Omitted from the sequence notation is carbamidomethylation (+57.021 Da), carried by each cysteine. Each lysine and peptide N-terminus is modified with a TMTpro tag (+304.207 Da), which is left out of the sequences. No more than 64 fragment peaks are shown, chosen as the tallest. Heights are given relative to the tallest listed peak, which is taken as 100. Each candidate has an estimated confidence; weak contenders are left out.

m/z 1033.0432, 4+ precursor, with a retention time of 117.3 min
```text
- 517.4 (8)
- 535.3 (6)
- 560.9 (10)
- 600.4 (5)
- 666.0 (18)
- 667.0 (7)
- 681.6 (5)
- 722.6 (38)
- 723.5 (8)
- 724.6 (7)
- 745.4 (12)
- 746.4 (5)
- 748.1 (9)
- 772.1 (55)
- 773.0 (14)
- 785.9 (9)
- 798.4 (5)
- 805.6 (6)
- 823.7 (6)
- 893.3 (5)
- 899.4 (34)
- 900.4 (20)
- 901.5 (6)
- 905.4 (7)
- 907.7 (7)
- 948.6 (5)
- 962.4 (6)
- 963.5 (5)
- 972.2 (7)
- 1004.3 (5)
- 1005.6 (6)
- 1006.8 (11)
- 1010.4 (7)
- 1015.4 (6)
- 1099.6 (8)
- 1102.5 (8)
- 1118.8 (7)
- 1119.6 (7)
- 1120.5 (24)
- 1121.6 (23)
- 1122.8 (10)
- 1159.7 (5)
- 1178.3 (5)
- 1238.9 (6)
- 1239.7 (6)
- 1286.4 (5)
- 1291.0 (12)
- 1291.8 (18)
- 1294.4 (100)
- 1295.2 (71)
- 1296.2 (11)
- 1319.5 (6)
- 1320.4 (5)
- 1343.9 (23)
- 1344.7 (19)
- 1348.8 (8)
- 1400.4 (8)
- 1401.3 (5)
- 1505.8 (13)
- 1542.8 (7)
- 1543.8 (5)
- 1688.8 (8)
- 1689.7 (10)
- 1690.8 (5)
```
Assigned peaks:
- y9, 899.4
- y11, 1099.6
- y13, 1319.5
- y22(2+), 1159.7
- y25(2+), 1294.4
- y26(2+), 1343.9
- y27(2+), 1400.4
- b2, 535.3
- b4, 745.4
- b5, 905.4
- b6, 962.4
- b8, 1120.5
- b8(2+), 560.9
- b10(2+), 666.0
- b11(2+), 722.6
- b12(2+), 772.1
- y10-18, 1010.4
- b7-18, 1015.4
- y5 or b2-18, 517.4
- b4+i, 746.4
- y9+i, 900.4
- y13+i, 1320.4
Assignment: TEPLCGASPLLVPGDPYSVVVLLQGYAEPEGVGDAVR
Assignment confidence: 0.90
PTMs: only the fixed ones | Calculated monoisotopic mass: 4128.1414 Da | Precursor error: +0.6 ppm | Share of listed intensity explained: 50% | Cleavages seen: 12 of 36 | Protein: Metallo-beta-lactamase domain-containing protein 1 (MBLAC1, A4D2B0) | Protein's organism: Homo sapiens | Order not fixed by the main ion series: T1-E2, P3-L4, A7-S8, P9-L10, P13-D15, P16-Q24, G25-Y26, A27-E28, P29-R37

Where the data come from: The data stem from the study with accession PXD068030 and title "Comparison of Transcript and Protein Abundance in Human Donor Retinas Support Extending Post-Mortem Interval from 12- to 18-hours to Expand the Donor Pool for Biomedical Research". Sample source (organism): Homo sapiens. The sample: material: retina (macular punch inferior to fovea); mixed in multiplex: post-mortem interval 12 h and 18 h, 7 donors; fraction: high pH fraction 30% acetonitrile. The protein sample was treated with trypsin for digestion. Run on Orbitrap Eclipse, fragmented with CID. Expect fragment mass errors of up to 0.5 m/z.